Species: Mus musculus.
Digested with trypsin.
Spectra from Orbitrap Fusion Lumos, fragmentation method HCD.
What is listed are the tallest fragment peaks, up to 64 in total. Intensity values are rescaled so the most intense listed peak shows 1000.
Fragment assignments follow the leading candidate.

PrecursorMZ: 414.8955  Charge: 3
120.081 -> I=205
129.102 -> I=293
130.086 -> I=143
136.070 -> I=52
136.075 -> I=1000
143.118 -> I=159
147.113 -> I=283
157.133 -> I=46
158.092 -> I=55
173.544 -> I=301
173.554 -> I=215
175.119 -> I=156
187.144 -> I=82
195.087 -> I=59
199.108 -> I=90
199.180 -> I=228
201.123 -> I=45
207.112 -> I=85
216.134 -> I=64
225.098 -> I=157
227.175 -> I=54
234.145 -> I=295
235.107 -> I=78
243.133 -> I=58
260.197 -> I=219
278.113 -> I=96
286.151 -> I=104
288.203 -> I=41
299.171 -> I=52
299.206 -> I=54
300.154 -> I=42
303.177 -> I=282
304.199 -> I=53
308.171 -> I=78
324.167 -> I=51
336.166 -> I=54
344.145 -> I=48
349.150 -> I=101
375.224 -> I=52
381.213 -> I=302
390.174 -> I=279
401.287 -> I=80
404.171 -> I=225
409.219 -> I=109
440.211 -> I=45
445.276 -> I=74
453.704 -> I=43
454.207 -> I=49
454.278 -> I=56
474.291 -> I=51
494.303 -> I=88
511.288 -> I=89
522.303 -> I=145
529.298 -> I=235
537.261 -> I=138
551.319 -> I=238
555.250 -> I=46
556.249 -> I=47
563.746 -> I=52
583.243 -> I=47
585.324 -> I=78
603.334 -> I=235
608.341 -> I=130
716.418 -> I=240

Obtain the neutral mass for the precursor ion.
1241.665 Da, which is the difference m/z − 1.00728 multiplied by 3.

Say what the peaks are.
y1 +K (147.113), y2 +S (234.145), y3 +F (381.213), y5 +GI (551.319), b5 (529.298), y1-18 (129.102), y1-17 (130.086), y2-18 (216.134), b5-18 (511.288), precursor-17^3 (409.219), LAD internal (300.154), imm. F (120.081), imm. Y (136.075)

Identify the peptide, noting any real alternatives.
KTLADYGIFSK
How sure: near certain, 99%

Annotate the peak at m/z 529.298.
m/z 529.298 is b5: the first 5 residues (KTLAD), charge 1+.

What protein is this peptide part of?
2'-5'-oligoadenylate synthase-like protein 2 (Oasl2, Q9Z2F2), residues 412 to 422.

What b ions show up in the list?
b5.

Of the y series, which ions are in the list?
y1, y2, y3 and y5.